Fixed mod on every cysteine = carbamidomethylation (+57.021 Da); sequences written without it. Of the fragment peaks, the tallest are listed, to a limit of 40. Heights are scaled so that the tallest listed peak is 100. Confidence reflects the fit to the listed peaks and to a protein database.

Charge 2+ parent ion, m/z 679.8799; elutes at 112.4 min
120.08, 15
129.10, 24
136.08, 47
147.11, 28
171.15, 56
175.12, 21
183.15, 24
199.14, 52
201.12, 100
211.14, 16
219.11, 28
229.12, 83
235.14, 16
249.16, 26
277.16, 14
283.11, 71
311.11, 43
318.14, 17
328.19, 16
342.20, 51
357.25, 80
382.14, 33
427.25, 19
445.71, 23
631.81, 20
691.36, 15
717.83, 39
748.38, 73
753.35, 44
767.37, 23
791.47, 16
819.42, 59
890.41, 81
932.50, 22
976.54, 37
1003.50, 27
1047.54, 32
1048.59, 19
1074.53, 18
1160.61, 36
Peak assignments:
y1-H2O	129.10
y1	147.11
a2	171.15
b2	199.14
int VLD	328.19
int LDL	342.20
b4	427.25
y7	691.36
y8	748.38
y9	819.42
y10	932.50
y12	1160.61
Candidate: VVLDLAGGTGDLTK, 0.99
Formula: C59H103N15O21
Monoisotopic mass: 1357.7453 Da
Error: -0.0 ppm
Cleavage: one end was not made by the enzyme
Stretches of unproven order: L3-D4, G8-T13

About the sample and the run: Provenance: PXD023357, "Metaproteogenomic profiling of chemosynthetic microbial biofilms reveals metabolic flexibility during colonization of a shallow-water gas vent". Proteins extracted in Laemmli buffer with DTT, sonication, 95 °C, then urea; SDS-PAGE in-gel tryptic digest; label-free nanoLC-MS/MS on C18 with Q Exactive HF, data-dependent top-20 HCD; X!Tandem search against metagenomes. Conditions of this sample: organism: microbial mat metagenome (Epsilon- and Gammaproteobacteria); material: filamentous microbial biofilm; setting: shallow-water marine gas vent, about 3 m depth; extract: total protein, Laemmli buffer and urea, in-gel trypsin digest; method: label-free nanoLC-MS/MS, C18, Q Exactive HF, data-dependent acquisition. Protease: trypsin.